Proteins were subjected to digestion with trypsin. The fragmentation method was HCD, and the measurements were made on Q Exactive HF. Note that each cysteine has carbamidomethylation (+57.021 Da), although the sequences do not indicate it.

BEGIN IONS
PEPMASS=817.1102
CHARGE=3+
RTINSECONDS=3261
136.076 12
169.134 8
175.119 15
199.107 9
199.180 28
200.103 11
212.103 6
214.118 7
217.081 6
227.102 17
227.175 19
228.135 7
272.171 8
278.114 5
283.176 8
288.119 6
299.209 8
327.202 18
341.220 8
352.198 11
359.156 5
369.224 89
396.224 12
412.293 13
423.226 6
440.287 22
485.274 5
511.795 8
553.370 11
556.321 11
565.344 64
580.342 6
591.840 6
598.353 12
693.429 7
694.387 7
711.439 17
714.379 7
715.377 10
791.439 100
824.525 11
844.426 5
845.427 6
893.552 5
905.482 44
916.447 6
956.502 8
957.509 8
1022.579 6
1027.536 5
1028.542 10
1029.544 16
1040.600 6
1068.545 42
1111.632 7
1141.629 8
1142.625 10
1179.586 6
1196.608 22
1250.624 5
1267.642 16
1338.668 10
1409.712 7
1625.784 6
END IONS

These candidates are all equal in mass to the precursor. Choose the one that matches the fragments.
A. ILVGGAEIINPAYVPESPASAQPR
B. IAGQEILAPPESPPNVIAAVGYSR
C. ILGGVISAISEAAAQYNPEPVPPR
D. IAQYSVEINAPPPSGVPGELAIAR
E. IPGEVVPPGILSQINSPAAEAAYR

Answer: C, ILGGVISAISEAAAQYNPEPVPPR. A count of matched b and y ions gives 5 for A, 1 for B, 23 for C, 1 for D and 1 for E.

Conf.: secure, 99%
Identified fragments:
- y7, 791.439
- y3, 369.224
- y5, 565.344
- y8, 905.482
- y9, 1068.545
- a2, 199.180
- b5, 440.287
- y10, 1196.608
- b2, 227.175
- internal-LGGV, 327.202
- internal-PE, 227.102
- b8, 711.439
- y11, 1267.642
- y1, 175.119
- a5, 412.293
- Y immonium, 136.076
- y7 2+, 396.224
- b6, 553.370
- internal-AQ, 200.103
- b9, 824.525
- y3-NH3, 352.198
- y12, 1338.668
- internal-PE-CO, 199.107
- y5 2+, 283.176
- b4, 341.220
- y2, 272.171
- internal-GGV, 214.118
- y6, 694.387
- internal-LGG, 228.135
- y13, 1409.712
- b12, 1111.632
- b8-H2O, 693.429
- internal-PEPV, 423.226
- internal-SEA, 288.119
- b11, 1040.600
- internal-NP, 212.103
- b11-H2O, 1022.579
- y15, 1625.784
- internal-SE, 217.081
- y10-NH3, 1179.586
- b10-H2O, 893.552
- internal-SEAA, 359.156
- internal-YN, 278.114
- y11-NH3, 1250.624